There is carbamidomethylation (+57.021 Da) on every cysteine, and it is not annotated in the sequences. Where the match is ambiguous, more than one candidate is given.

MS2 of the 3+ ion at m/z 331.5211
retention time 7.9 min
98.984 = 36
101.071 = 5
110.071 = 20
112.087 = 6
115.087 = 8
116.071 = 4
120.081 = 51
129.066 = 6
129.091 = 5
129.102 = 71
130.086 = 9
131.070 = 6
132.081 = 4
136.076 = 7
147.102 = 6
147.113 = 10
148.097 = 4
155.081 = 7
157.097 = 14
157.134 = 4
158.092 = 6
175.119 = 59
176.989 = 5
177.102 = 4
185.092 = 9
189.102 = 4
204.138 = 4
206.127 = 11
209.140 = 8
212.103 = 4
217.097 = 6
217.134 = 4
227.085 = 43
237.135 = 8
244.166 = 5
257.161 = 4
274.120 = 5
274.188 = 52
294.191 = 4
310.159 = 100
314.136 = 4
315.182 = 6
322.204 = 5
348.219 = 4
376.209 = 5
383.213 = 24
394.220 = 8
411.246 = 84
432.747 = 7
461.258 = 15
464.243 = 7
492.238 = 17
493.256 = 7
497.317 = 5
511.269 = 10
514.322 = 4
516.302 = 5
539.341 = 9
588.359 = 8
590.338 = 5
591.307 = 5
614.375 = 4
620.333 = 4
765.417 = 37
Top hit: AGVK[Biotin]HVR
Reliability: 90%
Not ruled out: -
Modifications: biotinylation on K4
Formula: C43H73N15O10S
Theoretical neutral mass: 991.5386 Da
Mass error: +2.9 ppm
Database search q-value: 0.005
Neutral mass: 991.541 Da
Fragment annotation:
  411.246 y(3)
  175.119 y(1)
  274.188 y(2)
  765.417 y(4)
  383.213 y(4)^2+
  110.071 immonium H
  461.258 y(6)^2+
  206.127 y(3)^2+
  511.269 internal GVK[Biotin]
  394.220 y(3)-NH3
  432.747 y(5)^2+
  112.087 immonium R-NH3
  129.066 b(2)
  158.092 y(1)-NH3
  591.307 internal VK[Biotin]H
  101.071 a(2)
  257.161 y(2)-NH3

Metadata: The analysed material came from Drosophila melanogaster. Conditions of this sample: material: ovary; genotype: transgenic Zucchini-TurboID; treatment: bait: Zucchini-TurboID; extract: streptavidin-enriched biotinylated peptides. Proteins were proteolysed with trypsin. Mass spectrometer Orbitrap Eclipse, fragmentation HCD.